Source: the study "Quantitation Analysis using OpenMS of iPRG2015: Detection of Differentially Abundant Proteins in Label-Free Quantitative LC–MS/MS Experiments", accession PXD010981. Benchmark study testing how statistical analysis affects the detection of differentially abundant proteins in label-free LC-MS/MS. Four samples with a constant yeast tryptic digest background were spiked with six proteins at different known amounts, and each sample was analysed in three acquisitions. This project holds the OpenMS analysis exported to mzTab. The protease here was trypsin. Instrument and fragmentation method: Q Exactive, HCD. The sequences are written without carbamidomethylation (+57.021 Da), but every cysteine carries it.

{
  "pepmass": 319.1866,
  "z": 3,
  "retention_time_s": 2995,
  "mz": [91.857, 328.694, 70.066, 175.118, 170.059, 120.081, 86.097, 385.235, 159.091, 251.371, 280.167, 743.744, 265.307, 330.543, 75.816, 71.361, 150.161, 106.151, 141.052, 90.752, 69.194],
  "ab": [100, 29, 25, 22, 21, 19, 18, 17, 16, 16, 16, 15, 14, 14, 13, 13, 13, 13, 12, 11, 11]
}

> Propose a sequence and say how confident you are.
WLPLRDR - high, 99%

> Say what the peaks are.
y(1) at 175.12, y(4)^2 at 280.17, y(5)^2 at 328.69, y(6)^2 at 385.24, immonium P at 70.07, immonium L/I at 86.10, immonium W at 159.09

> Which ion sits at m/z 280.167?
At m/z 280.167: y(4)^2, corresponding to the last 4 residues (LRDR), charge 2+.

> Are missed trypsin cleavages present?
Cleavage was missed after R5, for a total of 1.

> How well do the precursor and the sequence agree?
Theory gives m/z 319.1873; the error is then -2.1 ppm.